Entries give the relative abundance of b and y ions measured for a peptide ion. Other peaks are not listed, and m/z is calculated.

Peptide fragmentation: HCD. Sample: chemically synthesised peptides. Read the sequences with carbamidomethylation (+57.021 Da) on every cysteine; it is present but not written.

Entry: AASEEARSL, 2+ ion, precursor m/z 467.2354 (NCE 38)
132.1019	3	y1
143.0815	49	b2
219.1339	9	y2
230.1135	7	b3
375.2350	11	y3
446.2722	71	y4
575.3148	100	y5
704.3574	38	y6
715.3369	1	b7
791.3893	100	y7
802.3690	3	b8
862.4265	15	y8

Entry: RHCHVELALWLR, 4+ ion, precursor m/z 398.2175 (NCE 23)
144.6051	1	y2^2
175.1190	9	y1
237.6448	6	y3^2
273.7941	2	b6^3
288.2030	31	y2
294.1868	5	y4^2
296.1321	2	b4^2
311.4888	1	b7^3
345.6663	5	b5^2
410.1876	44	b6^2
466.7296	78	b7^2
474.2823	68	y3
502.2482	100	b8^2
558.7902	9	b9^2
587.3664	16	y4
591.2568	4	b4
658.4035	2	y5
690.3253	2	b5
819.3679	2	b6
1003.4891	1	b8

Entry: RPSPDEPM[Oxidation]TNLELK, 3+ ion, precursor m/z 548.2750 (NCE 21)
147.1128	3	y1
254.1611	8	b2
260.1969	5	y2
277.1401	1	b5^2
341.1932	4	b3
341.6614	4	b6^2
359.2107	2	y6^2
389.2395	2	y3
390.1878	7	b7^2
432.7284	1	y7^2
463.7055	9	b8^2
481.2548	100	y8^2
502.3235	3	y4
514.2293	3	b9^2
545.7761	1	y9^2
553.2729	11	b5
571.2507	2	b10^2
616.3665	5	y5
627.7928	3	b11^2
651.8159	1	y11^2
682.3155	55	b6
692.3141	4	b12^2
695.3320	2	y12^2
717.4141	13	y6
748.8561	2	b13^2
779.3682	1	b7
864.4495	4	y7
926.4036	1	b8
961.5023	6	y8

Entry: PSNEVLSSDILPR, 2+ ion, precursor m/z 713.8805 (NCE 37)
175.1190	31	y1
185.0921	22	b2
272.1717	25	y2
299.1350	25	b3
385.2558	14	y3
428.1776	57	b4
498.3398	60	y4
527.2460	12	b5
613.3668	9	y5
700.3988	20	y6
787.4308	64	y7
900.5149	100	y8
999.5833	42	y9
1128.6259	13	y10
1242.6688	16	y11
1329.7009	27	y12

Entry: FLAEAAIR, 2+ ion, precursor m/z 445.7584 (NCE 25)
175.1190	2	y1
261.1598	28	b2
280.1635	1	y5^2
288.2030	1	y2
315.6821	1	y6^2
332.1969	4	b3
359.2401	4	y3
372.2242	2	y7^2
430.2773	13	y4
461.2395	1	b4
532.2766	1	b5
559.3198	17	y5
603.3137	1	b6
630.3569	100	y6
743.4410	8	y7

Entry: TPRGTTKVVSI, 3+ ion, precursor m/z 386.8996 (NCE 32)
132.1019	100	y1
199.1077	2	b2
219.1339	73	y2
307.6665	2	b6^2
318.2024	2	y3
355.2088	4	b3
371.7140	16	b7^2
421.2481	37	b8^2
470.7823	11	b9^2
513.2780	19	b5
514.2984	9	b10^2
529.3218	14	y10^2
545.3657	2	y5
614.3256	50	b6
742.4206	42	b7
841.4890	11	b8

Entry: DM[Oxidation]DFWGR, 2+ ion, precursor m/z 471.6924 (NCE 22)
175.1190	3	y1
232.1404	24	y2
263.0696	28	b2
378.0966	18	b3
414.1789	9	y6^2
418.2197	35	y3
525.1650	9	b4
565.2881	28	y4
680.3151	100	y5
711.2443	3	b5
768.2657	1	b6

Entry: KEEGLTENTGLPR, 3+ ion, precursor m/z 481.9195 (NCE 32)
136.5895	4	y2^2
175.1190	9	y1
193.1315	1	y3^2
258.1448	7	b2
272.1661	57	y5^2
272.1717	57	y2
329.1876	1	y6^2
329.6740	3	b6^2
385.2558	18	y3
387.1874	6	b3
442.2773	100	y4
444.2089	12	b4
451.2167	2	b8^2
501.7405	4	b9^2
530.2513	2	b10^2
543.3250	35	y5
557.2930	40	b5
657.3679	36	y6
658.3406	25	b6
786.4105	7	y7
787.3832	21	b7
887.4581	1	y8
901.4261	13	b8
1059.4952	1	b10

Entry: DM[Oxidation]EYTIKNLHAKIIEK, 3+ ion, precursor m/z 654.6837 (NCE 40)
147.1128	90	y1
263.0696	100	b2
276.1554	52	y2
389.2395	41	y3
392.1122	44	b3
419.7609	15	y7^2
502.3235	20	y4
533.3244	9	y9^2
597.3719	19	y10^2
630.4185	19	y5
653.9139	6	y11^2
656.2232	4	b5
701.4556	30	y6
704.4377	8	y12^2
785.9694	5	y13^2
838.5145	20	y7
951.5986	8	y8
1065.6415	16	y9
1193.7365	8	y10

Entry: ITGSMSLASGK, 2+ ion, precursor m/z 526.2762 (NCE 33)
147.1128	5	y1
204.1343	5	y2
215.1390	28	b2
272.1605	2	b3
291.1663	20	y3
347.1836	2	y7^2
359.1925	2	b4
362.2034	18	y4
475.2875	8	y5
562.3195	22	y6
693.3600	16	y7
780.3920	16	y8
837.4135	100	y9
938.4612	74	y10